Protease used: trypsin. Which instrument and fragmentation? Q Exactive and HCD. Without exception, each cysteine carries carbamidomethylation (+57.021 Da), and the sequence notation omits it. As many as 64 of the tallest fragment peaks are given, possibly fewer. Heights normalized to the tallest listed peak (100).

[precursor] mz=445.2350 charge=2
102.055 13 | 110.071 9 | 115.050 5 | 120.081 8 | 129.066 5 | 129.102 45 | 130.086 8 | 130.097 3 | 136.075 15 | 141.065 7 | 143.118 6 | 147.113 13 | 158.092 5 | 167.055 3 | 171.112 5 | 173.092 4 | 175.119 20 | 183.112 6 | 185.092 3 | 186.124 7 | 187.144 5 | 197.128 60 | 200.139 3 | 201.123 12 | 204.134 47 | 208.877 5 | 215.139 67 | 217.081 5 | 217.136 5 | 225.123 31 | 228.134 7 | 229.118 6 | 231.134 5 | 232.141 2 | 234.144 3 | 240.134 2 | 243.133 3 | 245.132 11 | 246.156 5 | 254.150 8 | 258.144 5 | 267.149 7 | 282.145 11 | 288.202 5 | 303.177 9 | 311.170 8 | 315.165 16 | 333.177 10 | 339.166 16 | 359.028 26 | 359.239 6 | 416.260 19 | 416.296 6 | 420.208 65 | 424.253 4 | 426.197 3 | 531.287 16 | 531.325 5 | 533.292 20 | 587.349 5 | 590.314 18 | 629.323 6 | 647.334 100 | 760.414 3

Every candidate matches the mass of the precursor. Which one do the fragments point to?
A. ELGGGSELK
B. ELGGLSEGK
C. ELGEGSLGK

Which one? B, ELGGLSEGK.

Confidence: 99%
Labelled peaks:
102.055 a1
115.050 int GG
129.102 y1-H2O
130.086 y1-NH3
143.118 int LG-CO
147.113 y1
171.112 int LG
183.112 int LS-H2O
186.124 y2-H2O
201.123 int LS
204.134 y2
215.139 a2
217.081 int SE
225.123 b2-H2O
228.134 int LGG
243.133 b2
258.144 y5-H2O++
267.149 y5++
282.145 b3-H2O
315.165 y3-H2O
333.177 y3
339.166 b4-H2O
420.208 y4
533.292 y5
590.314 y6
629.323 y7-H2O
647.334 y7
760.414 y8